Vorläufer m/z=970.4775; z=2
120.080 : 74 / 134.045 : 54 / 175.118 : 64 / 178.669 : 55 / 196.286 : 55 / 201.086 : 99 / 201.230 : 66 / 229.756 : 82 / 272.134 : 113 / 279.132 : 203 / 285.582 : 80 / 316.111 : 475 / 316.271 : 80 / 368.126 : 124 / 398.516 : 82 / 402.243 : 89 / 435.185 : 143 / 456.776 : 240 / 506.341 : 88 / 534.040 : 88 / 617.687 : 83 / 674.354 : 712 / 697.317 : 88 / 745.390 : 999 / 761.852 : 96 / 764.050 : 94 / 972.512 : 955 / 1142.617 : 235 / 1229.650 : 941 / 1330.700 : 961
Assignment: AEDFFTSGLNIAGNTINR
Certainty: high
Not ruled out: none
Mods: none
Monoisotopic mass: 1938.9436 Da
Mass error: -1.6 ppm
Interpreted peaks: 175.118 [y(1)] | 402.243 [y(3)] | 674.354 [y(6)] | 745.390 [y(7)] | 972.512 [y(9)] | 1142.617 [y(11)] | 1229.650 [y(12)] | 1330.700 [y(13)] | 201.086 [b(2)] | 316.111 [b(3)] | 272.134 [y(2)-NH3] | 120.080 [Imm-F]

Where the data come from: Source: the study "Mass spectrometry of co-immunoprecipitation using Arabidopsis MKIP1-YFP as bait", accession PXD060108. Organism of origin: Arabidopsis thaliana. Proteins were proteolysed with trypsin. The mass spectrometer used for acquisition was Q Exactive. The software merged each recognised isotope cluster into one peak at charge 1.